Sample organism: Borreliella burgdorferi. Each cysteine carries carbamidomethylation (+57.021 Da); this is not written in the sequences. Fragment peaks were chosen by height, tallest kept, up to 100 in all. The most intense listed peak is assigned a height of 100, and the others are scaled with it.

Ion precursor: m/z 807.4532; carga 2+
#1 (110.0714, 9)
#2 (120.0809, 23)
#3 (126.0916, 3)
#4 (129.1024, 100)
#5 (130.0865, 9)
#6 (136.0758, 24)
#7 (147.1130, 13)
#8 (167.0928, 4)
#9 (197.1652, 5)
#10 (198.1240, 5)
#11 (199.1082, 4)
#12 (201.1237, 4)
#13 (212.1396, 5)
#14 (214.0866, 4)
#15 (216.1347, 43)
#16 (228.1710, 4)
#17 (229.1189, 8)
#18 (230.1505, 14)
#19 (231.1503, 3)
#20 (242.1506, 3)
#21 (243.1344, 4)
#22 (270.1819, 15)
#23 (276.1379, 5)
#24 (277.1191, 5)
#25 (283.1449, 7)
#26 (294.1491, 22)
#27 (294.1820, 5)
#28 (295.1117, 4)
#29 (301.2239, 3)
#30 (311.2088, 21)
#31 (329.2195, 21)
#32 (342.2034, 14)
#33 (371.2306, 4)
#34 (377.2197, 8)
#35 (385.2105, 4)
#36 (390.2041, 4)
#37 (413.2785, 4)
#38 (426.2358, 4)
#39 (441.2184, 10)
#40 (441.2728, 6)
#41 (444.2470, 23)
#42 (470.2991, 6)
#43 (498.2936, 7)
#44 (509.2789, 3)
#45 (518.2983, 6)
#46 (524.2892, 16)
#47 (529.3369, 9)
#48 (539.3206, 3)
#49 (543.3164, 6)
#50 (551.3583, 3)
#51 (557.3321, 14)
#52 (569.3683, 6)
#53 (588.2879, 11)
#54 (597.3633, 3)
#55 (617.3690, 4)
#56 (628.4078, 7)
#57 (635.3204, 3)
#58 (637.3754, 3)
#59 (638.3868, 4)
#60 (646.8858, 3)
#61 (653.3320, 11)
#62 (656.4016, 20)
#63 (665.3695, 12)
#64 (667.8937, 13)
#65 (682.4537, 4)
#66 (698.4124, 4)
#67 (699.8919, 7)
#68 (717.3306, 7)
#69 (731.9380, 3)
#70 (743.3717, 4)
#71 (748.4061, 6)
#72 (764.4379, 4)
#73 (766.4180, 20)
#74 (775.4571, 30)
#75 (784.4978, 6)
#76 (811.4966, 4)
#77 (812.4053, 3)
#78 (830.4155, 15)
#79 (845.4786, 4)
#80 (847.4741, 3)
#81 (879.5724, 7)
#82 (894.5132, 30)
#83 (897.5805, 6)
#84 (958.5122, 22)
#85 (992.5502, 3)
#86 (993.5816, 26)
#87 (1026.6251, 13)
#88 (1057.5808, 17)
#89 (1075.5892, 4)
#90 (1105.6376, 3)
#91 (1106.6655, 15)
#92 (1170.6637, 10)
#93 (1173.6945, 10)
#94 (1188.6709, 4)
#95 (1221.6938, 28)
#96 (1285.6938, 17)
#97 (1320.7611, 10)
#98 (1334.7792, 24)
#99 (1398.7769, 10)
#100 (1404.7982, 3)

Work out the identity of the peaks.
147.11: y1, 294.15: y2, 441.22: y3, 588.29: y4, 717.33: y5, 830.42: y6, 958.51: y7, 1057.58: y8, 1170.66: y9, 1285.69: y10, 1398.78: y11, 699.89: y11++, 216.13: b2, 329.22: b3, 444.25: b4, 557.33: b5, 656.40: b6, 784.50: b7, 897.58: b8, 1026.63: b9, 1173.69: b10, 1320.76: b11, 129.10: y1-H2O, 130.09: y1-NH3, 230.15: y2-CH4SO, 276.14: y2-H2O, 377.22: y3-CH4SO, 524.29: y4-CH4SO, 653.33: y5-CH4SO, 766.42: y6-CH4SO, 812.41: y6-H2O, 894.51: y7-CH4SO, 993.58: y8-CH4SO, 1106.67: y9-CH4SO, 1221.69: y10-CH4SO, 1334.78: y11-CH4SO, 667.89: y11-CH4SO++, 198.12: b2-H2O, 199.11: b2-NH3, 311.21: b3-H2O, 426.24: b4-H2O, 539.32: b5-H2O, 638.39: b6-H2O, 879.57: b8-H2O, 301.22: a3, 529.34: a5, 628.41: a6, 775.46: precursor-CH4SO++, 201.12: LD-CO internal, 228.17: VK internal, 229.12: LD internal, 243.13: LE internal, 277.12: EF internal, 295.11: FM[Oxidation] internal, 342.20: LDL internal, 371.23: KLE internal, 390.20: LEF internal, 441.27: LDLV internal, 470.30: KLDL internal, 518.30: KLEF internal, 120.08: immonium F, 231.15: y2-CH4SO 13C

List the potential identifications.
SKLDLVKLEFFM[Oxidation]K (firm)

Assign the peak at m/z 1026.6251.
m/z 1026.6251, ion b9, the first 9 residues (SKLDLVKLE), charge 1+.